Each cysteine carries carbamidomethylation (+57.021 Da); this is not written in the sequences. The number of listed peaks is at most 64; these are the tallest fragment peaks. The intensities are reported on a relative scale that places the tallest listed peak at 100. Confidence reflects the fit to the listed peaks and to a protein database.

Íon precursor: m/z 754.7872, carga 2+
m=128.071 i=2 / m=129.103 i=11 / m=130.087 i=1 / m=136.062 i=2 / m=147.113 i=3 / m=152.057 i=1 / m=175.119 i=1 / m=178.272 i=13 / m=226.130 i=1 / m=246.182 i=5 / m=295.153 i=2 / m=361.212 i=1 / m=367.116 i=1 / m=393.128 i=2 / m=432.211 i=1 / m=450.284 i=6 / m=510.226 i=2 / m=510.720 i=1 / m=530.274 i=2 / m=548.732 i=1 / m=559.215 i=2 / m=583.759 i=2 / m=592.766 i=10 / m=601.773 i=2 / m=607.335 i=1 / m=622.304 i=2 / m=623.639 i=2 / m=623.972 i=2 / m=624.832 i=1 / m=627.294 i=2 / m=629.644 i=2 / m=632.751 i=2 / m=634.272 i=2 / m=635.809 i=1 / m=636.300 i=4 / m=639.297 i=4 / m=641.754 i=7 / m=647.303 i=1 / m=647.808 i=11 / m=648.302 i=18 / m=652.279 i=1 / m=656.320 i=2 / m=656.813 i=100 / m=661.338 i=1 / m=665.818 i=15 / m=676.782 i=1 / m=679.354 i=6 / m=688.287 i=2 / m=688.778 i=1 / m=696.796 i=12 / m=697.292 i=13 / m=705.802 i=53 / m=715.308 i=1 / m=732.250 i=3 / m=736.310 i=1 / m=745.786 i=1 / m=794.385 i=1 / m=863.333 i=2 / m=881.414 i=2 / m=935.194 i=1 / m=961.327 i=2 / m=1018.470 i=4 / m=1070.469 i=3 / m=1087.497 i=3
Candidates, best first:
#1 S[Phospho]RS[Phospho]HSDNDRFK - 98%
Formula: C54H87N21O26P2
Mass error: -0.5 ppm
Matched intensity: 28%
Bond coverage: 6 of 10
Peak identities: 129.103 [y1-H2O], 130.087 [y1-NH3], 147.113 [y1], 226.130 [b2-H3PO4], 393.128 [b3-H3PO4], 450.284 [y3], 559.215 [b9-H3PO4 2+], 622.304 [y10-H3PO4 2+], 632.751 [b10-H3PO4 2+], 661.338 [y5-H2O], 679.354 [y5], 705.802 [prec-H3PO4 2+], 732.250 [b6-H3PO4], 745.786 [prec-H2O 2+], 794.385 [y6], 881.414 [y7], 961.327 [b8-H3PO4], 1018.470 [y8], 1087.497 [y9-H3PO4]

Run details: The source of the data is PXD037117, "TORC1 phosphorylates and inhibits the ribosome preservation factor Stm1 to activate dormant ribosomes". The study's record names Saccharomyces cerevisiae and Homo sapiens. Sample details: extract: phosphopeptides (Fe(III)-IMAC enrichment). Measurements were performed with Orbitrap Fusion Lumos as the instrument.